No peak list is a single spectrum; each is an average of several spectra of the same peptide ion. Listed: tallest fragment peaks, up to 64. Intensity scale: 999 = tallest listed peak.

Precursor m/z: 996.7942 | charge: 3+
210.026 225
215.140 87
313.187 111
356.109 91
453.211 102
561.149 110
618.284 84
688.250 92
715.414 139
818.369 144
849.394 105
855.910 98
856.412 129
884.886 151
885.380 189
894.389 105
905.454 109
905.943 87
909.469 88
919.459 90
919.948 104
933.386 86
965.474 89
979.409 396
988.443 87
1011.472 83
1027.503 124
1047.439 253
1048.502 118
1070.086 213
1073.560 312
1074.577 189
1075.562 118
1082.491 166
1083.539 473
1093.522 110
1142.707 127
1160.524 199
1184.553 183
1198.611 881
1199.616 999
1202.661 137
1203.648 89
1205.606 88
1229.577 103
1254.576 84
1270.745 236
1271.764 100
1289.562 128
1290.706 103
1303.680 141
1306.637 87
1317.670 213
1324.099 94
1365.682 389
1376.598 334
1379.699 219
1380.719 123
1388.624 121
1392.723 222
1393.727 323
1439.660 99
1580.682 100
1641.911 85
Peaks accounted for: 1073.56 is y10, 855.91 is y15^2+, 905.45 is y16^2+, 1324.10 is y23^2+, 1388.62 is y24^2+, 856.41 is y15^2+ M+1, 905.94 is y16^2+ M+1, 1074.58 is y10 M+1, 1075.56 is y10 M+2
Rank 1: VIENSDYN[+0.9840]GWVGC[+57.0215]EYKPQTTTEAGLR (45%) or VIEN[+0.9840]SDYNGWVGC[+57.0215]EYKPQTTTEAGLR (10%)

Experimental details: Sample from Escherichia coli. Peptide fragmentation: HCD.